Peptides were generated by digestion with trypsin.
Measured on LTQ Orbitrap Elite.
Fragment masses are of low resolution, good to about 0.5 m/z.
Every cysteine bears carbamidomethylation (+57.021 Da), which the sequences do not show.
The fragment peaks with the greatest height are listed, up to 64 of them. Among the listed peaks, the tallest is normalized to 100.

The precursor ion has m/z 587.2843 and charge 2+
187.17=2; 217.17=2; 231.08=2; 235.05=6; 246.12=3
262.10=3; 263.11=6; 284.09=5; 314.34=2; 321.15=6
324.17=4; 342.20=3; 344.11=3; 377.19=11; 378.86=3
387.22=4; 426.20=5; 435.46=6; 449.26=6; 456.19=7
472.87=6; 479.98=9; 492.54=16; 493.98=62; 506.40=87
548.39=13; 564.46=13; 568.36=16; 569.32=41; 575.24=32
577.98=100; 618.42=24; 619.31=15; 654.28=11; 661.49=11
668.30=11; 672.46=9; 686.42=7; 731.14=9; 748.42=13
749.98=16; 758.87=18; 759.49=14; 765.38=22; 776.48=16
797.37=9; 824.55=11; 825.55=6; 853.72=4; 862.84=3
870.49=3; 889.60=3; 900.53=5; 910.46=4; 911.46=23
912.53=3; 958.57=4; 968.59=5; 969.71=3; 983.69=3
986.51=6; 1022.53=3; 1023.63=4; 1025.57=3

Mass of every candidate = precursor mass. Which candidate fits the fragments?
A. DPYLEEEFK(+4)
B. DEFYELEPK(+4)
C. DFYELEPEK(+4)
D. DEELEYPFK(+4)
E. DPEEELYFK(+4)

DFYELEPEK(+4) (C). The b and y ions that match come to 2 for A, 5 for B, 11 for C, 2 for D and 2 for E.

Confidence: high, 99%
Ion assignments: precursor-H2O²⁺ = 577.98 | y4 = 506.40 | y7 = 911.46 | y6 = 748.42 | b5 = 668.30 | y3 = 377.19 | b6 = 797.37 | y7²⁺ = 456.19 | a2 = 235.05 | b3 = 426.20 | y7 M+1 = 912.53 | y2-H2O = 262.10